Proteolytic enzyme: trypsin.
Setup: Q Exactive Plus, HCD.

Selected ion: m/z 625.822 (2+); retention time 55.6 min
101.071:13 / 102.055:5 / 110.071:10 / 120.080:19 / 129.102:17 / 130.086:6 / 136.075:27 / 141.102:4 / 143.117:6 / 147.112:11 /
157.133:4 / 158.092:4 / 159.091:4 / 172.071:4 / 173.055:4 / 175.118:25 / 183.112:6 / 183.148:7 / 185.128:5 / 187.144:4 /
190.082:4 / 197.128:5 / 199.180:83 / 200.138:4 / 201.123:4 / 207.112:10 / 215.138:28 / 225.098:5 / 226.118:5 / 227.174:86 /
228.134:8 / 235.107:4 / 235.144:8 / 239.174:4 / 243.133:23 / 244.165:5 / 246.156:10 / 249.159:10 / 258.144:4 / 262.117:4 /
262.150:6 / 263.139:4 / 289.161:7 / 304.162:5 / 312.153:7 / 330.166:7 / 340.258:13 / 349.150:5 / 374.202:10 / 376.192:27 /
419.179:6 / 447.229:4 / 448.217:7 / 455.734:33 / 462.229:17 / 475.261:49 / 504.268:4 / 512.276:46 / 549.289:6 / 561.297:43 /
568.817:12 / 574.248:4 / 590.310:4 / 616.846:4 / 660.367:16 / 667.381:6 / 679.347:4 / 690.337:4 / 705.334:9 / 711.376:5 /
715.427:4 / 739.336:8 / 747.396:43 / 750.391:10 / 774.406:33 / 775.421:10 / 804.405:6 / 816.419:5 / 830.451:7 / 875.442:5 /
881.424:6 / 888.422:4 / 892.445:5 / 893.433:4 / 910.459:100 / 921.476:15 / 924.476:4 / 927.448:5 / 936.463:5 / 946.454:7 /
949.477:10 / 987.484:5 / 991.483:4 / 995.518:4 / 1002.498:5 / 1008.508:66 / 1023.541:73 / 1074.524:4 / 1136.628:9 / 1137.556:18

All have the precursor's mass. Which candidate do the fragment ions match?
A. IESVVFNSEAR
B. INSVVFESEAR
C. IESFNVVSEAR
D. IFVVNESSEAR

Selected: C, IESFNVVSEAR. Number of matched b and y ions: 8 for A, 7 for B, 12 for C and 4 for D.

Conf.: confident
Marked peaks: 102.055 [E immonium], 120.080 [F immonium], 158.092 [y1-NH3], 175.118 [y1], 215.138 [a2], 243.133 [b2], 246.156 [y2], 312.153 [b3-H2O], 330.166 [b3], 349.150 [int. SFN], 448.217 [int. SFNV], 462.229 [y4], 561.297 [y5], 574.248 [b5-NH3], 660.367 [y6], 690.337 [b6], 774.406 [y7], 921.476 [y8], 987.484 [b9-H2O], 991.483 [y9-NH3], 1008.508 [y9], 1137.556 [y10]